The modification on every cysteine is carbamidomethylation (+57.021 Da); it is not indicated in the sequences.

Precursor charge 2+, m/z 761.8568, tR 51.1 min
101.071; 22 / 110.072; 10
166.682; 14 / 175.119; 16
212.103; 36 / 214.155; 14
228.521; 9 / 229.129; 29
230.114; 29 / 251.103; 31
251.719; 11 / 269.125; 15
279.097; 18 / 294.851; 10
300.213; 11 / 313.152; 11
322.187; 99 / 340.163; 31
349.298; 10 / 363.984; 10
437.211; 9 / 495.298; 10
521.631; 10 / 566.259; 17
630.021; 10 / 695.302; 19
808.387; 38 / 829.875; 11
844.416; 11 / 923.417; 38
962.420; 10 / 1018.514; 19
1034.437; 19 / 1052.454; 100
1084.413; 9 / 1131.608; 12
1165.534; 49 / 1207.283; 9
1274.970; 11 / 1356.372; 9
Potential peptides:
* AGTQIEN[+0.9840]IEEDFR - 99%
Formula: C64H99N17O26 | Intensity explained: 61% | Order taken from the database: A1-T3
Ions assigned:
| m/z | ion |
|---|---|
| 101.071 | a2 |
| 175.119 | y1 |
| 212.103 | b3-H2O |
| 230.114 | b3 |
| 322.187 | y2 |
| 340.163 | b4-H2O |
| 437.211 | y3 |
| 566.259 | y4 |
| 695.302 | y5 |
| 808.387 | y6 |
| 923.417 | y7 |
| 1034.437 | y8-H2O |
| 1052.454 | y8 |
| 1165.534 | y9 |

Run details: Sample source (organism): Homo sapiens. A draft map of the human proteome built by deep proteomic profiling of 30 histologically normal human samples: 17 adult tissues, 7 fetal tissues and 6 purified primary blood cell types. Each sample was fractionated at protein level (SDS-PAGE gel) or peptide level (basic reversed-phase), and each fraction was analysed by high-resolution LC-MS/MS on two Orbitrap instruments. Sample details: clinical group: histologically normal; time: adult; material: esophagus; extract: basic reversed-phase peptide fractionation; method: basic reversed-phase fractionation, LTQ Orbitrap Velos; fraction: 03. Digestion protease: trypsin. The spectra were recorded with HCD fragmentation.